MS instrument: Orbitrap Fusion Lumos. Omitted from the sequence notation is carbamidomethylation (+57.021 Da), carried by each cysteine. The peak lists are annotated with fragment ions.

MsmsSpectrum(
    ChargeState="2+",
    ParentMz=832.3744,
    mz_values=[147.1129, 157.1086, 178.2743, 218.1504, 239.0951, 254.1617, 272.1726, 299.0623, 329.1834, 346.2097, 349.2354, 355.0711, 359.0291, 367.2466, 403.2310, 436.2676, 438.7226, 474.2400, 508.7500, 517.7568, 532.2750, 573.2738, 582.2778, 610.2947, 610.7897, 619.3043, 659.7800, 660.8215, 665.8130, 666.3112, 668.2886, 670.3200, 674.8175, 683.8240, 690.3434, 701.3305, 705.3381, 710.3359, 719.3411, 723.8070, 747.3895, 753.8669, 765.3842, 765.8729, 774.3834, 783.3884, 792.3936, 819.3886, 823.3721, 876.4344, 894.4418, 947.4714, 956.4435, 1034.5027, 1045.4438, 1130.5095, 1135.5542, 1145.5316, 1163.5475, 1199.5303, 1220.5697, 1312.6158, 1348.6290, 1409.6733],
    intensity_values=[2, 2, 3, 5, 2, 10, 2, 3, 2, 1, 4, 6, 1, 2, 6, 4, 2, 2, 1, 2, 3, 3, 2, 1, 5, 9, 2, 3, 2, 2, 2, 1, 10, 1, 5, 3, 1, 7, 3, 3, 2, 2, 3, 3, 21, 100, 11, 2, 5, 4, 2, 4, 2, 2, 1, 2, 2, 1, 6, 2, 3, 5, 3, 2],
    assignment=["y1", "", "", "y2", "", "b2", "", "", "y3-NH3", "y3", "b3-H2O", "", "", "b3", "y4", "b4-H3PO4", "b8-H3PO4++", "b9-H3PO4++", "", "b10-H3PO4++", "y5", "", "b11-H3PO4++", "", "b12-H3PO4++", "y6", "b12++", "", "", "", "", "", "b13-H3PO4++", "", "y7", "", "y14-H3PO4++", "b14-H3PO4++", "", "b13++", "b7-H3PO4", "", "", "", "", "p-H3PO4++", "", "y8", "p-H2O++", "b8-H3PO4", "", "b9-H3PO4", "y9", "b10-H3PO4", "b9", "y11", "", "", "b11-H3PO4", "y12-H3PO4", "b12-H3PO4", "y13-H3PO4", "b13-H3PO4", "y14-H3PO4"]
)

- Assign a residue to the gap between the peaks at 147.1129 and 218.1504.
  The gap equals 71.0375 and corresponds to alanine (A), which has a residue mass of 71.0371.

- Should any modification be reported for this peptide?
  Yes, it bears phosphorylation on S4.

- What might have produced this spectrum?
  RPLS[+79.9663]SSHEASEGQAK - probable, 90%

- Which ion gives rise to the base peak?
  The ion at m/z 783.3884 is p-H3PO4++, corresponding to the whole peptide after loss of phosphoric acid.

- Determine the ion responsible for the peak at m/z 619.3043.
  That's y6 at m/z 619.3043, in other words the last 6 residues (SEGQAK), charge 1+.

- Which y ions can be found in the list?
  y1, y2, y3, y4, y5, y6, y7, y8, y9 and y11.

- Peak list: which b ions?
  b2, b3, b9, b12 and b13.